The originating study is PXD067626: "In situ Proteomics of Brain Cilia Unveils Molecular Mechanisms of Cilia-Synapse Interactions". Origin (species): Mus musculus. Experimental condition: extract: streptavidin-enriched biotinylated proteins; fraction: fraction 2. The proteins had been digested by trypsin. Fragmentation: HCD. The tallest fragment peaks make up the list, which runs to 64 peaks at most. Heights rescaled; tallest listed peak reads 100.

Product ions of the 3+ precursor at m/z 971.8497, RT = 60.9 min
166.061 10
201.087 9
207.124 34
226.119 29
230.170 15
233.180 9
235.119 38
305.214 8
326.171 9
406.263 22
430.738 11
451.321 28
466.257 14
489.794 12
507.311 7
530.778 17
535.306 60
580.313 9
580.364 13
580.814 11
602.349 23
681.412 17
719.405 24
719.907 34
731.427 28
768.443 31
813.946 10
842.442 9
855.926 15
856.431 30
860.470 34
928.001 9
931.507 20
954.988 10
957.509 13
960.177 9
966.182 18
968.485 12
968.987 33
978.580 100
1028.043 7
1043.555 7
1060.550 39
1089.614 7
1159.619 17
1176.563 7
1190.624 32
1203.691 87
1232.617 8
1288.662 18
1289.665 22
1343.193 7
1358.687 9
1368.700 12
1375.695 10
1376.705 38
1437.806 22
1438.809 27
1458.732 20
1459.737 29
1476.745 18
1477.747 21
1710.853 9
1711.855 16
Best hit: [TMTpro]-TEPVEAEVESTPHPQPLSTEK[TMTpro]
Match confidence: very strong
Mods: a TMTpro tag on the N-terminus and a TMTpro tag on K21; Formula: C115[13C]14H207N27[15N]4O44; Calculated monoisotopic mass: 2912.5264 Da; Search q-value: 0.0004; Precursor neutral mass: 2912.527 Da
Labelled peaks: 201.087 -> internal EA, 207.124 -> internal PH-CO, 226.119 -> internal PQ, 235.119 -> internal PH, 305.214 -> intact tag, 326.171 -> internal EPV, 406.263 -> b1, 451.321 -> y1, 489.794 -> y6^2, 507.311 -> a2, 535.306 -> b2, 580.364 -> y2, 602.349 -> y8^2, 681.412 -> y3, 719.405 -> y10^2, 719.907 -> y10^2 iso1, 731.427 -> b4, 768.443 -> y4, 855.926 -> b13^2, 856.431 -> b13^2 iso1, 860.470 -> b5, 931.507 -> b6, 966.182 -> precursor-NH3^3, 968.485 -> b15^2, 978.580 -> y6, 1060.550 -> b7, 1089.614 -> y7-NH3, 1159.619 -> b8, 1203.691 -> y8, 1288.662 -> b9, 1289.665 -> b9 iso1, 1375.695 -> b10, 1437.806 -> y10, 1438.809 -> y10 iso1, 1458.732 -> b11-H2O, 1459.737 -> b11-H2O iso1, 1476.745 -> b11, 1477.747 -> b11 iso1, 1710.853 -> b13, 1711.855 -> b13 iso1